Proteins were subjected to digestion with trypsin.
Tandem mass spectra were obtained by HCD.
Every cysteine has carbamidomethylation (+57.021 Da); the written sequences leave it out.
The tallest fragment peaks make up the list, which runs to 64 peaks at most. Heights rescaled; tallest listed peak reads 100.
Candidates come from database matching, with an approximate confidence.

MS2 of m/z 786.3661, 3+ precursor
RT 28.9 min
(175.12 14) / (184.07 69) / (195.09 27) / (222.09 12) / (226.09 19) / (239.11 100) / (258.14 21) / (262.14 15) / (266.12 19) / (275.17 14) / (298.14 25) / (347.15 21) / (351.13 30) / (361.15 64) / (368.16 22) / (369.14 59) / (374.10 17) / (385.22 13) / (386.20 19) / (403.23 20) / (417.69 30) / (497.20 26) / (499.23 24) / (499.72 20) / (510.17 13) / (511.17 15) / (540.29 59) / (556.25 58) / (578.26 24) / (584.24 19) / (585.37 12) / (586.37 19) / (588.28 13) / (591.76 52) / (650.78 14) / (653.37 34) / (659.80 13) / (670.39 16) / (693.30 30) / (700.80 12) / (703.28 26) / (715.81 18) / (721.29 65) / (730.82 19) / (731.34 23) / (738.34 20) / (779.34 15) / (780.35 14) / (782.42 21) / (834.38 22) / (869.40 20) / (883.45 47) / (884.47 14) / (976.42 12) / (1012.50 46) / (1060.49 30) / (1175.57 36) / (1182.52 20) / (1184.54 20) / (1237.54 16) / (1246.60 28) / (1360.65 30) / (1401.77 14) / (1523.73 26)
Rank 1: THEESHIYNAYETEIHQQK
Certainty: secure
Modifications: none; Monoisotopic mass: 2356.0720 Da; Precursor error: +1.9 ppm; Intensity explained: 60%; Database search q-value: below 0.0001; Neutral mass: 2356.076 Da; Stretches of unproven order: T1-H2, Q18-K19
Peak annotations:
- b2, 239.11
- y2-NH3, 258.14
- int(HQ), 266.12
- y2, 275.17
- b6^2, 361.15
- b3, 368.16
- y3-H2O, 385.22
- y3-NH3, 386.20
- y3, 403.23
- b7^2, 417.69
- b4, 497.20
- b8^2, 499.23
- y4, 540.29
- b9^2, 556.25
- b5, 584.24
- y9^2, 588.28
- b10^2, 591.76
- y5, 653.37
- a6, 693.30
- b6-H2O, 703.28
- b6, 721.29
- b13-H2O^2, 779.34
- p-H2O^3, 780.35
- y6, 782.42
- b7, 834.38
- y7, 883.45
- y8, 1012.50
- y9, 1175.57
- b10, 1182.52
- y10, 1246.60
- y11, 1360.65
- y12, 1523.73